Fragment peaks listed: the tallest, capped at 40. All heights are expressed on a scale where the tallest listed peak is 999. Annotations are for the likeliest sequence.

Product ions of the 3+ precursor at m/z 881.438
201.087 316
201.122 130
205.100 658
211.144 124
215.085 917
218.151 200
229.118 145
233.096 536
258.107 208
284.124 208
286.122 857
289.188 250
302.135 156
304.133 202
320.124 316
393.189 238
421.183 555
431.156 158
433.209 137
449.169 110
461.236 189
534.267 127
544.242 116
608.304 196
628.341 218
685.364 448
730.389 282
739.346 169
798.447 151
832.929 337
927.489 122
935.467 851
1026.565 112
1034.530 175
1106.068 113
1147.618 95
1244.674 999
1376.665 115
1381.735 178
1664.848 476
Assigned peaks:
218.151  y2+
289.188  y3+
461.236  y5+
608.304  y6+
739.346  y7+
935.467  y9+
1034.530  y10+
1147.618  y11+
1244.674  y12+
1381.735  y13+
1664.848  y16+
832.929  y16++
233.096  b2+
304.133  b3+
201.122  y2-NH3+
215.085  b2-H2O+
286.122  b3-H2O+
205.100  a2+
201.087  internal AE
211.144  internal LP
229.118  internal DL
258.107  internal AEG
284.124  internal PGE
302.135  internal TAE
320.124  internal GFD
421.183  internal PGEH
433.209  internal GFDL
449.169  internal EGFD
Ranking:
  MTAEGFDLLPGEHPIVPVMFGDAAK, probability 99%
Explained intensity: 81%
Cleavages seen: 13 of 24

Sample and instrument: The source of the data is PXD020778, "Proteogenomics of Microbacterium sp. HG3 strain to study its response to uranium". Material from Microbacterium sp. was analysed. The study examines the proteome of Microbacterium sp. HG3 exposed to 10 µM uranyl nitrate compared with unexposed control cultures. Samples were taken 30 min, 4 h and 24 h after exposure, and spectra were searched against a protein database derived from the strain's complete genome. Experimental condition: strain: HG3. Digestion: trypsin. The mass spectrometer used for acquisition was Q Exactive HF.